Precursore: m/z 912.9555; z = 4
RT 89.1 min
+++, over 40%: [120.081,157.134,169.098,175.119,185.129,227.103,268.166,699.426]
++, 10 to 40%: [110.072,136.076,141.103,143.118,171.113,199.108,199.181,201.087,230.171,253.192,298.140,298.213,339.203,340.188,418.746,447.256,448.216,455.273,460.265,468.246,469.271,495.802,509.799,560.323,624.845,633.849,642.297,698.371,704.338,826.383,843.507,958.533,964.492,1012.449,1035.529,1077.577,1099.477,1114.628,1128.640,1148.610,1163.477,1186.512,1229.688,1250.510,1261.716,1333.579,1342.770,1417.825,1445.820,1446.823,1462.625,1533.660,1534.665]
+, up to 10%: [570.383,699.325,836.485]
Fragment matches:
175.119 y1
448.216 y4
642.297 y6
1163.477 y11
1250.510 y12
185.129 b2
298.213 b3
1114.628 b10
1445.820 b13
826.383 y8-CH4SO
1012.449 y10-CH4SO
1099.477 y11-CH4SO
1186.512 y12-CH4SO
1333.579 y13-CH4SO
1462.625 y14-CH4SO
1533.660 y15-CH4SO
157.134 a2
1417.825 a13
268.166 internal-PAV
298.140 internal-APE
339.203 internal-PAVA
340.188 internal-PEL
468.246 internal-PAVAE
110.072 imm. H
120.081 imm. F
1446.823 b13 iso1
1534.665 y15-CH4SO iso1
Potential peptides:
1. LALLSTFRPDFLAPELPAVAEFSSGETM(+15.99)GHSADR (90%)
Mods: oxidation on M28
Chemical formula: C162H250N42O52S
Matched intensity: 44%
Backbone bonds with an ion: 9 of 33
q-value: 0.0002
Protein: acetyl-CoA C-acyltransferase (Mtpbeta, O77466)
Protein positions: 186-219
Residues the ladder does not order: L1-A2, L4-D10, F11-A13, P14-F22, S24-M28, G29-H30, S31-D33

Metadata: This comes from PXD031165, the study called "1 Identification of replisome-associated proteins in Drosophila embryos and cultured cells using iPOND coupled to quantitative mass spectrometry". Organism of origin: Drosophila melanogaster. enzyme=trypsin. Which fragmentation method? HCD.